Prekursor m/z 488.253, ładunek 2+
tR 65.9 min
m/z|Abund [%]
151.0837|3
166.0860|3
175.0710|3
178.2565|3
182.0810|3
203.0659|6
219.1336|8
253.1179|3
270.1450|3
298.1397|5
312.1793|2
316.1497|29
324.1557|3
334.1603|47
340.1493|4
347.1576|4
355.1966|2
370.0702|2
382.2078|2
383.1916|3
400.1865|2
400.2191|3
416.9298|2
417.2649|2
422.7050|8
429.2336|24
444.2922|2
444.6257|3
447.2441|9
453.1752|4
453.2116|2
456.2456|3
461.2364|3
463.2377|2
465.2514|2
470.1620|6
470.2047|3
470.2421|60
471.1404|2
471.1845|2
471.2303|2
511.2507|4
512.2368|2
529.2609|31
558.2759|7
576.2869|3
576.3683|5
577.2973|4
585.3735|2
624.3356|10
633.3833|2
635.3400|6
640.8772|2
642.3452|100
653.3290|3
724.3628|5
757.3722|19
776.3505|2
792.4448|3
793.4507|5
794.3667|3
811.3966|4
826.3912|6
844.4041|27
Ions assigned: 642.35 is b6 | 334.16 is y3 | 529.26 is b5 | 316.15 is y3-H2O | 844.40 is b8 | 429.23 is y4-H2O | 757.37 is b7 | 624.34 is b6-H2O | 447.24 is y4 | 219.13 is y2 | 558.28 is y5-H2O | 203.07 is DS internal | 826.39 is b8-H2O | 511.25 is b5-H2O | 383.19 is b4-NH3 | 576.29 is y5 | 175.07 is DS-CO internal | 400.22 is b4 | 512.24 is b5-NH3 | 382.21 is b4-H2O
Potential peptides:
1. QASIEIDSL: weak
2. QASLEIDSL: weak
Neutral mass: 974.491 Da

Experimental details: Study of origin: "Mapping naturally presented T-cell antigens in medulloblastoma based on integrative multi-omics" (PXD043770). The sample under study is from Homo sapiens. Sample details: material: brain tumor tissue; clinical group: medulloblastoma; extract: HLA class I immunoprecipitation (W6/32). Keep in mind that nobody digested this sample with a protease before measuring it. Setup: Orbitrap Fusion Lumos, CID.